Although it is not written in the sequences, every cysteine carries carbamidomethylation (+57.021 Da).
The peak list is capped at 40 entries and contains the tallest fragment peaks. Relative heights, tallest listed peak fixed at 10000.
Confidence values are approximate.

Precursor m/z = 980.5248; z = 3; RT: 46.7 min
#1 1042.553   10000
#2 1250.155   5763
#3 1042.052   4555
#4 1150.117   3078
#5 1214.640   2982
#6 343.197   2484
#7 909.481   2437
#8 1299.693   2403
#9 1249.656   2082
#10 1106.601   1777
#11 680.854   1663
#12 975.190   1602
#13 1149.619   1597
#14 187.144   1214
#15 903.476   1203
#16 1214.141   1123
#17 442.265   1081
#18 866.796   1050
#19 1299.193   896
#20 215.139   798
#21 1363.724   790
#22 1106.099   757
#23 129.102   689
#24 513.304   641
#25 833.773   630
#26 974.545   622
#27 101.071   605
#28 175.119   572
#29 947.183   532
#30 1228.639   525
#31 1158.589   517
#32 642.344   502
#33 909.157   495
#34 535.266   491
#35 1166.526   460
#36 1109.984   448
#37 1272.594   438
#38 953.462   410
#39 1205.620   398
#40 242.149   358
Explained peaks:
1042.553	y18²⁺+i
1250.155	y22²⁺+i
1042.052	y18²⁺
1150.117	y20²⁺+i
1214.640	y21²⁺+i
343.197	b3
1299.693	y23²⁺+i
1249.656	y22²⁺
1106.601	y19²⁺+i
680.854	y11²⁺
1149.619	y20²⁺
187.144	a2
1214.141	y21²⁺
442.265	b4
1299.193	y23²⁺
215.139	b2
1106.099	y19²⁺
513.304	b5
101.071	Q immonium
175.119	y1
642.344	b6
535.266	y4
1205.620	y21-NH3²⁺
Call: TLQVAESKPLVVQADAVQRELESCLR
How sure: probable, 90%
Modified residues: only the fixed ones
Elemental formula: C125H215N37O42S
Mass error: -0.7 ppm
Cleavages seen: 10 of 25
Stretches of unproven order: T1-L2, P9-D15, A16-E22, S23-L25

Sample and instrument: Conditions of this sample: run type: standard. Spectra were acquired by HCD fragmentation. The sample consists of synthetic peptides.